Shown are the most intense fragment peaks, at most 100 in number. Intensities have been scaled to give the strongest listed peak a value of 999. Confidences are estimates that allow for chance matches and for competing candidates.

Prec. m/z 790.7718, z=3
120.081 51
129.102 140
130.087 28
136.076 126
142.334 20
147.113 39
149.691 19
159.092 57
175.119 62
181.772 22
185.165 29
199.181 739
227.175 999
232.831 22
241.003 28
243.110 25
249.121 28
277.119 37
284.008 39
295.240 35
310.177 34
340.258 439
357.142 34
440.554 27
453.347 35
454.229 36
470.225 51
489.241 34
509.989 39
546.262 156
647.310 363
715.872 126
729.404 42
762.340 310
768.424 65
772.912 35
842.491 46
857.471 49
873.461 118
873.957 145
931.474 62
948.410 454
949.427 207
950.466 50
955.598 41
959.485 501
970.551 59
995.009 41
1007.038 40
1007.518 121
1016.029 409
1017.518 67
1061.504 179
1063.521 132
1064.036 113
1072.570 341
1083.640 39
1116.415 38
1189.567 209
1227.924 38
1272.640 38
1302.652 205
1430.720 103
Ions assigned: y1 +R = 175.119, y4 +GQE = 489.241, y5 +G = 546.262, y6 +T = 647.310, y7 +D = 762.340, y8 +W = 948.410, y9 +I = 1061.504, y10 +Q = 1189.567, y11 +L = 1302.652, y12++ +K = 715.872, y15++ +TTL = 873.461, y17++ +GD = 959.485, y18++ +L = 1016.029, y19++ +I = 1072.570, b2 +II = 227.175, b3 +I = 340.258, b4 +L = 453.347, y18-NH3++ = 1007.518, a2 = 199.181, int(GGQ) = 243.110, immonium W = 159.092, y15++ isotope = 873.957
Peptide call: IIILGDTTLKLQIWDTGGQER (almost certain)
PTMs: none
Precursor error: -0.8 ppm
Explained intensity: 73%
Species: Homo sapiens
Neutral mass: 2369.294 Da
Stretches of unproven order: G5-D6, T7-L9, G18-E20

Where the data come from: The origin of the sample is Homo sapiens. Protein cleavage by trypsin. Which fragmentation method? HCD.